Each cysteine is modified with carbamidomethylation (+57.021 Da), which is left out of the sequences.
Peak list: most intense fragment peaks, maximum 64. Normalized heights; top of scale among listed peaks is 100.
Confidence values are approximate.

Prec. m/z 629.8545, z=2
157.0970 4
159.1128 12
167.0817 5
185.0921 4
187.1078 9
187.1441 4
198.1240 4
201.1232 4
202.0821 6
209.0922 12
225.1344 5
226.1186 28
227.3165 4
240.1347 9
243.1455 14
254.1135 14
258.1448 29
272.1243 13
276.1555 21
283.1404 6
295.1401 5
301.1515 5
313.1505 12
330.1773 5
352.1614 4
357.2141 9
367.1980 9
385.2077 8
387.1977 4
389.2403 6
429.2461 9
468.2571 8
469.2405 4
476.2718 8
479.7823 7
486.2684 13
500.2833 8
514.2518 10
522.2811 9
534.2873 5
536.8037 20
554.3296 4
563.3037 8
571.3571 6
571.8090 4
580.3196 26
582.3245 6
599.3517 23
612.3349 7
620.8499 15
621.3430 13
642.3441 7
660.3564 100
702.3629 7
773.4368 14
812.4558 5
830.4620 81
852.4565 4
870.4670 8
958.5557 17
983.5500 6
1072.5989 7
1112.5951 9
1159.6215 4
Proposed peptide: VSNKGLPSSIEK
Reliability: near certain
Other candidates: none in contention
Modifications: none; Molecular formula: C54H95N15O19; Calculated monoisotopic mass: 1257.6929 Da; Error: +1.3 ppm; Bonds covered: 11 of 11; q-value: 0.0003; Measured neutral mass: 1257.694 Da; Residues the ladder does not order: none
What each peak is: y6 at 660.3564, y8 at 830.4620, y2-H2O at 258.1448, y11^2+ at 580.3196, b6 at 599.3517, y2 at 276.1555, y10^2+ at 536.8037, y9 at 958.5557, parent-H2O^2+ at 620.8499, internal PSS-H2O at 254.1135, y7 at 773.4368, internal NK at 243.1455, internal PSS at 272.1243, parent-NH3^2+ at 621.3430, b5 at 486.2684, a2 at 159.1128, internal PSSIE at 514.2518, b4 at 429.2461, b2 at 187.1078, b11 at 1112.5951, b5-H2O at 468.2571, internal LPSS at 385.2077, b9 at 870.4670, y4 at 476.2718, y5 at 563.3037, y6-H2O at 642.3441, y10 at 1072.5989, y9^2+ at 479.7823, internal SN at 202.0821, a6 at 571.3571, b10 at 983.5500, y3 at 389.2403, b3-H2O at 283.1404, b6-NH3 at 582.3245, internal SNK at 330.1773, b3 at 301.1515, internal PS-H2O at 167.0817, y8-H2O at 812.4558, internal SNKG at 387.1977, y11-NH3^2+ at 571.8090, y11 at 1159.6215, internal PS at 185.0921, b5-NH3 at 469.2405, b9-H2O at 852.4565, internal SI at 201.1232, internal PS-CO at 157.0970

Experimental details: Experimental condition: material: plasma. The enzyme used for digestion was trypsin. The data were collected using HCD fragmentation.